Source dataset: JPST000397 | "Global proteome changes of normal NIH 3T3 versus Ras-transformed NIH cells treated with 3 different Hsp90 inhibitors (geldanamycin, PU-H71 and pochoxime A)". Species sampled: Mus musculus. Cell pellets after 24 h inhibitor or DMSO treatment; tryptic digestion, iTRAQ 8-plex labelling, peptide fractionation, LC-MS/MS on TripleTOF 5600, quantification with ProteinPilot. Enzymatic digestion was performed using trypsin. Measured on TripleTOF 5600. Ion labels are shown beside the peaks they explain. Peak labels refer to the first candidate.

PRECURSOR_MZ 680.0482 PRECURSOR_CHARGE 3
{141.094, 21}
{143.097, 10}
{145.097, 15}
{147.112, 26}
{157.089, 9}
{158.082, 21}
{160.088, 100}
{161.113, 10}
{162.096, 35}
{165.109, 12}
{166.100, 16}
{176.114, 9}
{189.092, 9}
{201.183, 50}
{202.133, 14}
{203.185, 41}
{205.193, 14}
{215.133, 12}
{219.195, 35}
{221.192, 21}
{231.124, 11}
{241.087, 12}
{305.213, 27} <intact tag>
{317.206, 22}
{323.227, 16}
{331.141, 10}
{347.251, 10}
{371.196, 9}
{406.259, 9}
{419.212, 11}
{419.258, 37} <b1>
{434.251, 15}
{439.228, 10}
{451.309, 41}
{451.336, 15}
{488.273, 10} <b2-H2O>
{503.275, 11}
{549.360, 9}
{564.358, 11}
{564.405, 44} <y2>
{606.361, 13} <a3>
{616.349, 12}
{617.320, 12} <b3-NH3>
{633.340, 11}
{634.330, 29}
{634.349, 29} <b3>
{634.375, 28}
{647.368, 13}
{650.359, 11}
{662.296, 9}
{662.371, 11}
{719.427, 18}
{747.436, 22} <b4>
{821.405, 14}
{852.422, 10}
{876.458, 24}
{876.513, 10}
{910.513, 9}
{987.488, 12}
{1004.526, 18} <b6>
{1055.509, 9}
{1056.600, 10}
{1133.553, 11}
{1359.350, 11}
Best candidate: (+304.21)-NSQLEQENNLLK(+304.21)
Chance of being right: 99%
Alternative assignments: n/a
Chemical formula: C73[13C]14H148N24[15N]2O29
Calculated mass: 2037.1316 Da
Precursor error: -4.3 ppm
Bond coverage: 5 of 11
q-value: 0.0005
Source protein: TSC22 domain family protein 1 (Tsc22d1, P62500)
Protein's organism: Mus musculus
Measured neutral mass: 2037.123 Da
Residues whose order the peaks leave open: S2-Q3, E5-Q6, E7-L10, L11-K12